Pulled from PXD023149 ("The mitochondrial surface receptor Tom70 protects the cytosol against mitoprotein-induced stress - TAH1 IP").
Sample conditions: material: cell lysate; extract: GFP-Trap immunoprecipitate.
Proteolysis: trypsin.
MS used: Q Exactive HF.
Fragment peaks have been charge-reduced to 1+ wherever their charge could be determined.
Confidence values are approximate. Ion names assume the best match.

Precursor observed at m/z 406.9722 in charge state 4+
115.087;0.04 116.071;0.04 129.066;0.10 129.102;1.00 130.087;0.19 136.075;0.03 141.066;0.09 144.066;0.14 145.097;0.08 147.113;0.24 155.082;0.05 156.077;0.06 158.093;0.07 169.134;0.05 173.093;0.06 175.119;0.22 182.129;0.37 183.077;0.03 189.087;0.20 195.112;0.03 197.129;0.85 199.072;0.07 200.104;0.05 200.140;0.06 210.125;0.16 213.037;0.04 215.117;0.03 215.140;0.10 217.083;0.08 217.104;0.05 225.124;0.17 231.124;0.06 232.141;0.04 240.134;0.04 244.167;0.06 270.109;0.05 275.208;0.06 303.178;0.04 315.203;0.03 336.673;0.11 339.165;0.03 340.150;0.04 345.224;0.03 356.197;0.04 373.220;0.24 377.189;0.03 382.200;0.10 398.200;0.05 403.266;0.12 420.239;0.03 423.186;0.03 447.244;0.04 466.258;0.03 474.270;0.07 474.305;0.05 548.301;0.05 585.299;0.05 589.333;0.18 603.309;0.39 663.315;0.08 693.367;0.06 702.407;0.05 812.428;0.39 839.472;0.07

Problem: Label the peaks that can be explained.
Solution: 147.113 = y1 | 275.208 = y2 | 403.266 = y4 | 474.305 = y5 | 589.333 = y6 | 702.407 = y7 | 839.472 = y8 | 420.239 = y8^2 | 129.102 = y1-H2O | 130.087 = y1-NH3 | 225.124 = b2-H2O | 340.150 = b3-H2O | 215.140 = a2

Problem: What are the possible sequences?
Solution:
1) ELDTAQKHIDAGAKK (0.99)

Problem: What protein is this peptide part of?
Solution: Glyceraldehyde-3-phosphate dehydrogenase 1 (TDH1, P00360), residues 102 to 116 (shared; other genes: 2).

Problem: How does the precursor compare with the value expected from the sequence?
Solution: The calculated m/z equals 406.9718; accordingly, the error equals +1.0 ppm.